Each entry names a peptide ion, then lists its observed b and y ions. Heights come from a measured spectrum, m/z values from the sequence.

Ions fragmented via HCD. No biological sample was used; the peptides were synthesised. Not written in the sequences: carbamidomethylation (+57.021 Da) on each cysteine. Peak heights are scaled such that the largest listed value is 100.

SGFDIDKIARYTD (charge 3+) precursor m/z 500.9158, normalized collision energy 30
134.04	7	y1
145.06	38	b2
235.09	4	y2
292.13	6	b3
369.69	2	y6(2+)
398.16	2	y3
407.16	12	b4
433.74	19	y7(2+)
491.25	20	y8(2+)
520.24	4	b5
547.80	43	y9(2+)
552.30	2	b10(2+)
554.26	13	y4
605.31	88	y10(2+)
625.29	71	y5
635.27	4	b6
678.84	82	y11(2+)
707.35	100	y12(2+)
738.38	47	y6
866.47	18	y7
981.50	25	y8
1094.58	4	y9
1209.61	2	y10

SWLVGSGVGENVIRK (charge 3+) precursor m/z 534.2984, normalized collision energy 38
147.11	21	y1
274.12	100	b2
303.21	12	y2
387.20	15	b3
408.24	11	y7(2+)
416.30	14	y3
457.77	8	y8(2+)
486.29	9	y9(2+)
515.37	7	y4
529.80	13	y10(2+)
558.31	26	y11(2+)
607.85	14	y12(2+)
629.41	19	y5
664.39	5	y13(2+)
758.45	9	y6
815.47	86	y7
914.54	8	y8
971.56	22	y9
1058.60	8	y10
1115.62	42	y11

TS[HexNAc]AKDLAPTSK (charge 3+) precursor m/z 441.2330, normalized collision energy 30
147.11	18	y1
234.14	33	y2
335.19	6	y3
430.25	6	y8(2+)
432.25	100	y4
465.77	15	y9(2+)
503.28	20	y5
731.39	37	y7
859.49	18	y8
930.53	6	y9

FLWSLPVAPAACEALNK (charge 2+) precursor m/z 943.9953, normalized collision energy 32
261.16	27	y2
374.24	3	y3
445.28	3	y4
447.24	6	b3
487.24	3	y9(2+)
534.27	14	b4
574.32	5	y5
647.36	4	b5
734.35	7	y6
805.39	7	y7
876.42	4	y8
973.48	46	y9
1044.51	20	y10
1143.58	5	y11
1240.64	100	y12
1353.72	3	y13
1440.75	4	y14